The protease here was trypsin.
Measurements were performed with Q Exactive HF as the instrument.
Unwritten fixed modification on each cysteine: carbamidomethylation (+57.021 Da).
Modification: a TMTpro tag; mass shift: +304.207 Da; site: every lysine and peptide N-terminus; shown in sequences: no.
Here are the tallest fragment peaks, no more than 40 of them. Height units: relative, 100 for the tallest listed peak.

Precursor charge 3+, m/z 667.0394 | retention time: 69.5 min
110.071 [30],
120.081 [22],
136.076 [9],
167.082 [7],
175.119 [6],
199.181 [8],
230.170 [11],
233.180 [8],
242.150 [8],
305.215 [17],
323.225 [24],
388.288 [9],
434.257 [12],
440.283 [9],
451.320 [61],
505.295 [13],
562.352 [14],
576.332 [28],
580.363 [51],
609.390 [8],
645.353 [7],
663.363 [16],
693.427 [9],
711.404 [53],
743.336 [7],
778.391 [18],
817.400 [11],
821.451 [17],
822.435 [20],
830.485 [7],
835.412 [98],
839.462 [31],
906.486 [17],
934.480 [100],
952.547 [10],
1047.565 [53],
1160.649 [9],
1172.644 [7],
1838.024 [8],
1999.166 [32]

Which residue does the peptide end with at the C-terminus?
Lysine, K.

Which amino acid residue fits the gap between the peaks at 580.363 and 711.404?
It works out to 131.041, which fits methionine (M) (residue mass 131.040).

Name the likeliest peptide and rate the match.
EAASN[Deamidated]GVLIQMEK
How sure: very strong, 99%

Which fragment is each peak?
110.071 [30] ?,
120.081 [22] ?,
136.076 [9] ?,
167.082 [7] ?,
175.119 [6] ?,
199.181 [8] ?,
230.170 [11] ?,
233.180 [8] ?,
242.150 [8] int(IQ),
305.215 [17] whole tag,
323.225 [24] ?,
388.288 [9] ?,
434.257 [12] b1,
440.283 [9] ?,
451.320 [61] y1,
505.295 [13] b2,
562.352 [14] y2-18,
576.332 [28] b3,
580.363 [51] y2,
609.390 [8] ?,
645.353 [7] b4-18,
663.363 [16] b4,
693.427 [9] ?,
711.404 [53] y3,
743.336 [7] ?,
778.391 [18] b5,
817.400 [11] b6-18,
821.451 [17] y4-18,
822.435 [20] y4-17,
830.485 [7] ?,
835.412 [98] b6,
839.462 [31] y4,
906.486 [17] a7,
934.480 [100] b7,
952.547 [10] y5,
1047.565 [53] b8,
1160.649 [9] b9,
1172.644 [7] ?,
1838.024 [8] ?,
1999.166 [32] ?

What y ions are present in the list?
y1, y2, y3, y4 and y5.

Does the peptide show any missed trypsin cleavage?
Missed cleavages: none.

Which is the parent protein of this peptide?
Cerebellin-1 (Cbln1, P63182), residues 151 to 163.